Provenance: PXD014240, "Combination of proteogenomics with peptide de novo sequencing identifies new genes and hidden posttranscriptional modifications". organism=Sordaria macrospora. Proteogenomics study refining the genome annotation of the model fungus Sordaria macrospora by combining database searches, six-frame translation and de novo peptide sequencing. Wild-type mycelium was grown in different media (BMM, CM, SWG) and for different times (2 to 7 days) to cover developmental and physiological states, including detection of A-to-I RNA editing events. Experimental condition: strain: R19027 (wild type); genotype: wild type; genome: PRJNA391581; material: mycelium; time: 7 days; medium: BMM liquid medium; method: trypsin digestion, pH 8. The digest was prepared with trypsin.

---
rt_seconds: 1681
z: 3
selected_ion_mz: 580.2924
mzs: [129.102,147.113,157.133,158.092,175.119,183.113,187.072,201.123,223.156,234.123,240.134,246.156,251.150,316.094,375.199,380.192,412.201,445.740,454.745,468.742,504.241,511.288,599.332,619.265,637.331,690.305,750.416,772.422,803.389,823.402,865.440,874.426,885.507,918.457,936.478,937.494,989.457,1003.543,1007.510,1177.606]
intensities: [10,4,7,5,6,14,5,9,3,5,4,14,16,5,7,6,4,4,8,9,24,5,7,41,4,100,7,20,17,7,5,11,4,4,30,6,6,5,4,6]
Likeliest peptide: LHEKELDAIADEEAR
Match probability: 0.99
Precursor error: +1.2 ppm | Backbone bonds with an ion: 12 of 14 | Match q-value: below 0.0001 | Protein's organism: Sordaria macrospora
Identified fragments: y1-NH3 at 158.092, y1 at 175.119, DA internal at 187.072, a2 at 223.156, y2 at 246.156, b2 at 251.150, y3 at 375.199, b3 at 380.192, b8^2 at 468.742, y4 at 504.241, y5 at 619.265, b5 at 637.331, y6 at 690.305, b6 at 750.416, y7 at 803.389, b7 at 865.440, y8 at 874.426, b8 at 936.478, y9 at 989.457